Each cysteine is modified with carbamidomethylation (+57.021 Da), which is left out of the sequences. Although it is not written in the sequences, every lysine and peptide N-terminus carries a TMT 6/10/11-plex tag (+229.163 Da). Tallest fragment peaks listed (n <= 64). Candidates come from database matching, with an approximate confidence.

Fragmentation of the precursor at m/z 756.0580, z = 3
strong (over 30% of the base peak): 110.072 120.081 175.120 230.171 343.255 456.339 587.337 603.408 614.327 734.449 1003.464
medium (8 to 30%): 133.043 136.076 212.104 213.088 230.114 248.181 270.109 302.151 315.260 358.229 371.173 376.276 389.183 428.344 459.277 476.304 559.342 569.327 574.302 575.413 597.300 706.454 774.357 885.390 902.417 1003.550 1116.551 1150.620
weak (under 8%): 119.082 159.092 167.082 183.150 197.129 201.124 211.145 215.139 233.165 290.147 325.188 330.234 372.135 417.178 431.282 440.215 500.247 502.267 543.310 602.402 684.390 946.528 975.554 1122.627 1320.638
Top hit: IIFMPN[Deamidated]GFITQCPNLN[Deamidated]R [98%]
Chemical formula: C99[13C]4H161N24[15N]O28S2
Calculated monoisotopic mass: 2265.1489 Da
Error: +1.4 ppm
Protein match: Protein kinase C-binding protein NELL1 (Nell1, Q2VWQ2)
Protein positions: 209-225
Observed mass: 2265.152 Da
Stretches of unproven order: P5-N6, P13-L15
Assigned peaks: 175.120 [y(1)+] | 290.147 [y(2)+] | 614.327 [y(5)+] | 774.357 [y(6)+] | 902.417 [y(7)+] | 1003.464 [y(8)+] | 1116.551 [y(9)+] | 1320.638 [y(11)+] | 343.255 [b(1)+] | 456.339 [b(2)+] | 603.408 [b(3)+] | 734.449 [b(4)+] | 946.528 [b(6)+] | 1003.550 [b(7)+] | 1150.620 [b(8)+] | 500.247 [y(4)-NH3+] | 597.300 [y(5)-NH3+] | 885.390 [y(7)-NH3+] | 315.260 [a(1)+] | 428.344 [a(2)+] | 575.413 [a(3)+] | 706.454 [a(4)+] | 975.554 [a(7)+] | 1122.627 [a(8)+] | 197.129 [internal-IT-H2O] | 212.104 [internal-PN] | 213.088 [internal-PN[Deamidated]] | 215.139 [internal-IT] | 230.114 [internal-TQ] | 270.109 [internal-PN[Deamidated]G] | 325.188 [internal-PNL] | 372.135 [internal-CPN] | 417.178 [internal-PN[Deamidated]GF] | 440.215 [internal-PNLN[Deamidated]] | 120.081 [immonium F] | 133.043 [immonium C(cam)] | 230.171 [intact tag]

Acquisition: The specimen is from Mus musculus. Conditions of this sample: strain: C57BL/6J; material: pancreatic islets.